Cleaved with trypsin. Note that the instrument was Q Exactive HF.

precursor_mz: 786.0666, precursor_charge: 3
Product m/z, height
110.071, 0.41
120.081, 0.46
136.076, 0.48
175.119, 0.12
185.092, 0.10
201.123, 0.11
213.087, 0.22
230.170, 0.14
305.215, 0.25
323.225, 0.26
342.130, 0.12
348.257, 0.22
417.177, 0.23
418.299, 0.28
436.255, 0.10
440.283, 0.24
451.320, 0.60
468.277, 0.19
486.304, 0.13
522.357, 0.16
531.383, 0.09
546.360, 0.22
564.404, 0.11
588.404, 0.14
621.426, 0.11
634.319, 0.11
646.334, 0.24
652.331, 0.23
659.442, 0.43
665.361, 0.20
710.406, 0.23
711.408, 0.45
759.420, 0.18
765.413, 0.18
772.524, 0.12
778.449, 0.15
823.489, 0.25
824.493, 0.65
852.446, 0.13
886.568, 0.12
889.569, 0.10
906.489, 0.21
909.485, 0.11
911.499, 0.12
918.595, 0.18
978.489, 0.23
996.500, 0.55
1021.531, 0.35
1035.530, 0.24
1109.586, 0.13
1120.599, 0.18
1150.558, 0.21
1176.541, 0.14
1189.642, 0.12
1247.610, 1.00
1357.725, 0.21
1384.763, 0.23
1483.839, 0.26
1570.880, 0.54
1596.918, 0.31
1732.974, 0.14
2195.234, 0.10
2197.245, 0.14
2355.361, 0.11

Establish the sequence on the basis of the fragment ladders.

The neutral mass is 2355.178 Da for the 3+ precursor at m/z 786.0666.

Series: y; read from: C-terminus; start: water plus a proton (19.018):
y1 175.119: +156.101 = R
y ion 486.304: +311.185 = an unread stretch
y ion 646.334: +160.030 = C(+57.02)
y ion 759.420: +113.086 = L/I
y ion 906.489: +147.069 = F
y ion 1035.530: +129.041 = E
y ion 1150.558: +115.028 = D
y ion 1247.610: +97.052 = P
Last y -> MH+ (whole peptide): 1108.58 = an unread stretch

b series, read from the N-terminus, beginning at a proton (1.007):
b1 436.255: +435.248 = M with the terminal +304.21
b3 652.331: +216.076 = a gap, perhaps D + T, or E + S
b4 765.413: +113.082 = L/I
b5 852.446: +87.033 = S
b7 996.500: +144.054 = a gap, perhaps G + S
b8 1109.586: +113.086 = L/I

Putting the steps together: (+304.21)-M{216.076}LS{144.054}LPDEFLC(+57.02){311.185}R. This is not a full sequence. I and L are not distinguished.

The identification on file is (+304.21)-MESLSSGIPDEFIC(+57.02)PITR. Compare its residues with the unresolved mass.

216.076 = ES (calculated 216.075)
144.054 = SG (calculated 144.053)
311.185 = PIT (calculated 311.185)
Calculated mass 2355.178 Da; observed 2355.178 Da.

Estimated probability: 0.99
Assigned peaks: 120.08 -> immonium F, 175.12 -> y1+, 305.22 -> whole tag, 342.13 -> int(PDE), 436.26 -> b1+, 486.30 -> y4+, 634.32 -> b3-H2O+, 646.33 -> y5+, 652.33 -> b3+, 759.42 -> y6+, 765.41 -> b4+, 852.45 -> b5+, 906.49 -> y7+, 978.49 -> b7-H2O+, 996.50 -> b7+, 1035.53 -> y8+, 1109.59 -> b8+, 1150.56 -> y9+, 1247.61 -> y10+